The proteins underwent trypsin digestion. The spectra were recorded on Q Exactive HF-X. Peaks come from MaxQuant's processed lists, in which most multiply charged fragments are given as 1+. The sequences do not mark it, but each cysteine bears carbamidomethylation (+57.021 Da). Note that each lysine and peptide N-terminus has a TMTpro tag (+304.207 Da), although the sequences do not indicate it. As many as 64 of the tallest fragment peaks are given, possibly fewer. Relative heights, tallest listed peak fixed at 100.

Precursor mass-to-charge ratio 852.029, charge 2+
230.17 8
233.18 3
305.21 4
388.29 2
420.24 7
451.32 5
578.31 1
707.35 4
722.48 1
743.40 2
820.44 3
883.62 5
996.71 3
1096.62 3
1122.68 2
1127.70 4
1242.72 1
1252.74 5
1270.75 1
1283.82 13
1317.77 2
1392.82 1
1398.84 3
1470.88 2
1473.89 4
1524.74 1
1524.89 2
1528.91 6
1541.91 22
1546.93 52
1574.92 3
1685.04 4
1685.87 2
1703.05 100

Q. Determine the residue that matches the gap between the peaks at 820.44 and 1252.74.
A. The observed gap, 432.30, agrees with the residue mass of lysine (K) with a TMTpro tag, 432.30.

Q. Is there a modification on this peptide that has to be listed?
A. None to report.

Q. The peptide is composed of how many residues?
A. 7 residues.

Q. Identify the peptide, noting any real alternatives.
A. DGTEIKK
ID confidence: 99%

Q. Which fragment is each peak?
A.
451.32,y1
883.62,y2
996.71,y3
1283.82,y6
420.24,b1
578.31,b3
707.35,b4
820.44,b5
1252.74,b6
1703.05,precursor
305.21,cleaved tag

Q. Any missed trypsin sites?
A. No cut occurred after K6, so the count is 1.

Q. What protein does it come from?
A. Titin (TTN, A0A9F5I8Y1), residues 11701 to 11707.

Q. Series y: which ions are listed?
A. y1, y2, y3 and y6.

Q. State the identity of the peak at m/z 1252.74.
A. For m/z 1252.74, the assignment is b6: the first 6 residues (DGTEIK), charge 1+.